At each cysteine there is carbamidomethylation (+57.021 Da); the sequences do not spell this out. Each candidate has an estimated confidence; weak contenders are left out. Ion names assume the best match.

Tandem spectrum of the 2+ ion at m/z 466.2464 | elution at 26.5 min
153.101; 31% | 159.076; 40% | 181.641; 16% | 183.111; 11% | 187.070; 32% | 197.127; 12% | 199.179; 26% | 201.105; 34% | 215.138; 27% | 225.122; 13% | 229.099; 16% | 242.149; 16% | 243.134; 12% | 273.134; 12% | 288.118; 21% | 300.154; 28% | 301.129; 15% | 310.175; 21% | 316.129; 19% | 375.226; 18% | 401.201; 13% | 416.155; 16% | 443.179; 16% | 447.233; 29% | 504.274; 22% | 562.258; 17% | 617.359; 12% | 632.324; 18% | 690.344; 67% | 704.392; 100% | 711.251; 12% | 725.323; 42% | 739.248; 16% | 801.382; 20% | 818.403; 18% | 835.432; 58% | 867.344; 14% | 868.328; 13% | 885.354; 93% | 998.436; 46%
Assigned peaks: 375.226 y3+; 504.274 y4+; 690.344 y5+; 818.403 y6+; 242.149 b2+; 801.382 y6-NH3+; 225.122 b2-NH3+
Peptide call: LQWEVEK
Confidence in the match: high
Mods: none | Elemental formula: C43H66N10O13 | Calculated monoisotopic mass: 930.4811 Da | Share of listed intensity explained: 16% | Bond coverage: 4 of 6 | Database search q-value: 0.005 | Species: Saccharomyces cerevisiae | Neutral mass: 930.478 Da

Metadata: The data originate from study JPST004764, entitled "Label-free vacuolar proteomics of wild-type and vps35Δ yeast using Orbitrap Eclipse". The sample was sourced from Saccharomyces cerevisiae. Experimental condition: strain: BY4741; material: isolated vacuoles; genotype: vps35 deletion; time: stationary phase. Digestion of the proteins employed trypsin. Peptides were fragmented with HCD and the spectra were recorded on Orbitrap Eclipse.